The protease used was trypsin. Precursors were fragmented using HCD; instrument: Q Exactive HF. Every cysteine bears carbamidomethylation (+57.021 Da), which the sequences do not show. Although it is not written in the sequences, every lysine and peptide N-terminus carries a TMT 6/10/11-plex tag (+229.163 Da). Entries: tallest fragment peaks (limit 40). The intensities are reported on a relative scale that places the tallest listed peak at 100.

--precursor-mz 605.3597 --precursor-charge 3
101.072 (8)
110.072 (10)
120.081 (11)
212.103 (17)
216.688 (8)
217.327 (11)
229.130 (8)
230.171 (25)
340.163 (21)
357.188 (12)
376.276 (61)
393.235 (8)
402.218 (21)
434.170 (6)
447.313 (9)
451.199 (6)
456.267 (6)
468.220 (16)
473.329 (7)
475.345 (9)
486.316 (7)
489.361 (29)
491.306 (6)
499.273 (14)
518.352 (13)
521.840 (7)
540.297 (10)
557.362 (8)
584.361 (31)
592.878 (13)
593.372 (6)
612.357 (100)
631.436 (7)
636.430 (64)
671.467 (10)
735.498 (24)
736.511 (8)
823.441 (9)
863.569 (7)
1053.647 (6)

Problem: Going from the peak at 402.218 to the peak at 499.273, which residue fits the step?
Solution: The residue mass of proline (P) is 97.053, which matches the gap of 97.055.

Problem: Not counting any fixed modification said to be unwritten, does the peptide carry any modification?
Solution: Negative.

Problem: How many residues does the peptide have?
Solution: Residue count: 12.

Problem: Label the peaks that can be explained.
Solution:
| m/z | ion |
|---|---|
| 376.276 | y1 +K |
| 489.361 | y2 +I |
| 636.430 | y3 +F |
| 735.498 | y4 +V |
| 402.218 | b2 +GD |
| 499.273 | b3 +P |
| 612.357 | b4 +I |
| 584.361 | a4 |
| 212.103 | internal PN |
| 340.163 | internal PNQ |
| 468.220 | internal PNQQ |
| 101.072 | Imm-Q |
| 120.081 | Imm-F |
| 230.171 | intact tag |

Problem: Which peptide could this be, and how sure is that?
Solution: GDPIPNQQVFIK
ID confidence: confident, 99%

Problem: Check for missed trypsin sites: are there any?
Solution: No missed cleavages.